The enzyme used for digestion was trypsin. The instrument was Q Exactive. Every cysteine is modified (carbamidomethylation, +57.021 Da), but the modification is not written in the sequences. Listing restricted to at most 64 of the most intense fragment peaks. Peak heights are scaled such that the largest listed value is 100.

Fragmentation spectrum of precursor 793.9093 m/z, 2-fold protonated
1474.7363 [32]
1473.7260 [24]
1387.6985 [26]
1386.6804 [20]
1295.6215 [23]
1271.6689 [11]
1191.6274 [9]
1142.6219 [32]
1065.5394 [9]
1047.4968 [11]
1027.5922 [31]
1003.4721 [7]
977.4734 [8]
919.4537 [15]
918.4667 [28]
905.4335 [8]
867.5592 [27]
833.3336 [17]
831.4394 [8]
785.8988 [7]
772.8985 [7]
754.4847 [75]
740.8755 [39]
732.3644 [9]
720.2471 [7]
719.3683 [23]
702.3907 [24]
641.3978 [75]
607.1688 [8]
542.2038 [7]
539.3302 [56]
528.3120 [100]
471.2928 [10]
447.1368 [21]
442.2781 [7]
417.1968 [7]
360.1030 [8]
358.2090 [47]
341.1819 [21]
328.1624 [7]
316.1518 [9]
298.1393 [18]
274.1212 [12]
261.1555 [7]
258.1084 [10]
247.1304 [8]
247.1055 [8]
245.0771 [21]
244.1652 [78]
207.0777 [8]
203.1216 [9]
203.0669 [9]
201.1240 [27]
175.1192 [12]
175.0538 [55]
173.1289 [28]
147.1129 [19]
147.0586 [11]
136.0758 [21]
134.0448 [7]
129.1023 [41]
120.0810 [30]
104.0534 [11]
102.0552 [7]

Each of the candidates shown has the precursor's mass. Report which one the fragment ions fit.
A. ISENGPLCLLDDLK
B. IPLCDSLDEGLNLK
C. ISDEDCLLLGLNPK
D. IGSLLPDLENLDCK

Answer: C

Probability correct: 99%
Fragment annotation:
147.1129  y1
244.1652  y2
358.2090  y3
471.2928  y4
528.3120  y5
641.3978  y6
754.4847  y7
867.5592  y8
1027.5922  y9
1142.6219  y10
1271.6689  y11
1386.6804  y12
1473.7260  y13
201.1240  b2
316.1518  b3
720.2471  b6
833.3336  b7
129.1023  y1-H2O
341.1819  y3-NH3
298.1393  b3-H2O
542.2038  b5-H2O
173.1289  a2
203.0669  int SD
245.0771  int DE
274.1212  int CL
360.1030  int DED
447.1368  int SDED
102.0552  imm E
1474.7363  y13 13C